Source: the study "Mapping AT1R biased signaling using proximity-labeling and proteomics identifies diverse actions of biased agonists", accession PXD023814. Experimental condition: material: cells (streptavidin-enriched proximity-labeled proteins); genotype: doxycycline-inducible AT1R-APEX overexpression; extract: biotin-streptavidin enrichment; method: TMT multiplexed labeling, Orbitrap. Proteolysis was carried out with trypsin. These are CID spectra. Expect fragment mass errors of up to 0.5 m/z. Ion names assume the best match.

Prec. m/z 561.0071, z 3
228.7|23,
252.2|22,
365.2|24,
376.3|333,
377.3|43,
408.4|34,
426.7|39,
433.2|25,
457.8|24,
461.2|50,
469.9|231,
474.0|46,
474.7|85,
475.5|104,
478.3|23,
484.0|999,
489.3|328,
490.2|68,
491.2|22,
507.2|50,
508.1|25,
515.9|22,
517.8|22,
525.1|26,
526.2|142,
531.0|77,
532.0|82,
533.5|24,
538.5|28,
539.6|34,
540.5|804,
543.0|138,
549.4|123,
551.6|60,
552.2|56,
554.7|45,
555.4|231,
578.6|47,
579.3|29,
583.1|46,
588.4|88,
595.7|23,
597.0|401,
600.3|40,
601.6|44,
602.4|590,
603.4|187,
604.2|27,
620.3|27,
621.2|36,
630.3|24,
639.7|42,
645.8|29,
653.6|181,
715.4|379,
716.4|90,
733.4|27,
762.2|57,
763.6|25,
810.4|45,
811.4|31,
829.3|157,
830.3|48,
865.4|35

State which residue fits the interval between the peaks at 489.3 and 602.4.
Gap: 113.1 | Match: leucine or isoleucine (L/I) | Residue mass: 113.1

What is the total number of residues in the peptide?
11 amino acid residues.

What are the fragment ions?
376.3 [y1]; 489.3 [y2]; 602.4 [y3]; 600.3 [b4]; 829.3 [b6]; 540.5 [b8^2]; 597.0 [b9^2]; 653.6 [b10^2]; 484.0 [y6^2 or b7^2]; 715.4 [y4 or b5]; 555.4 [precursor-H2O^3]; 377.3 [y1 isotope]; 490.2 [y2 isotope]; 603.4 [y3 isotope]; 830.3 [b6 isotope]

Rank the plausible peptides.
#1 [TMT6plex]-AAVEDNHLLIK[TMT6plex]: 0.90
#2 [TMT6plex]-NEEILHLNLK[TMT6plex]: 0.05
More than one sequence is compatible with the scan.

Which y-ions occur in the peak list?
y1, y2 and y3.

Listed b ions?
b4, b6, b8, b9 and b10.

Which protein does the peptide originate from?
2-5A-dependent ribonuclease (RNASEL, Q05823), residues 21 to 31.

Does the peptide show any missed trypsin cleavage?
There are none.